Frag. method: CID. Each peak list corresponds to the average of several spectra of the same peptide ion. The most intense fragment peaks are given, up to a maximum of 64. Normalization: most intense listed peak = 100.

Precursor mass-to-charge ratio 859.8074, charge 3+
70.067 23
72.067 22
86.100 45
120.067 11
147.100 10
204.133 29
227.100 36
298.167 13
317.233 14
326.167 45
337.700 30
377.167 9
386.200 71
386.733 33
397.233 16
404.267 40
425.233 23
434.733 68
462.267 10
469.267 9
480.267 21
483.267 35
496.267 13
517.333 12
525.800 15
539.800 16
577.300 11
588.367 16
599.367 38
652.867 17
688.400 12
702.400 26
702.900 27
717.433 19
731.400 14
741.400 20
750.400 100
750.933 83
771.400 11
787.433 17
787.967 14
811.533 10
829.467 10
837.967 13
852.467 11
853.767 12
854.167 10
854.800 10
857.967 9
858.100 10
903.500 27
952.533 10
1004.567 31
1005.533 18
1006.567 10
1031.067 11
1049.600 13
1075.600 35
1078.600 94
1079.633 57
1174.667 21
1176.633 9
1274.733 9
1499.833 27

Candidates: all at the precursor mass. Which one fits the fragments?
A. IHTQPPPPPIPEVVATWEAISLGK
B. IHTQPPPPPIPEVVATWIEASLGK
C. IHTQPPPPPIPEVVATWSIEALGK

A, sequence IHTQPPPPPIPEVVATWEAISLGK. Matched b and y ions by option: 25 for A, 22 for B and 23 for C.

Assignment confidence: very strong
Peak assignments: {"70.07": "Imm-P", "204.13": "y2", "227.10": "int. PE", "326.17": "int. PEV", "386.20": "b7++", "434.73": "b8++", "480.27": "b4", "483.27": "b9++", "517.33": "y5", "539.80": "b10++", "577.30": "b5", "588.37": "y6", "652.87": "b12++", "702.40": "b13++", "702.90": "b13++ isotope", "717.43": "y7", "741.40": "y14-H2O++", "750.40": "y14++", "771.40": "b7", "787.43": "b15++", "829.47": "b16-NH3++", "837.97": "b16++", "903.50": "y8", "952.53": "y18++", "1004.57": "y9", "1031.07": "b19++", "1049.60": "y20++", "1075.60": "y10", "1078.60": "b10", "1174.67": "y11", "1499.83": "y14"}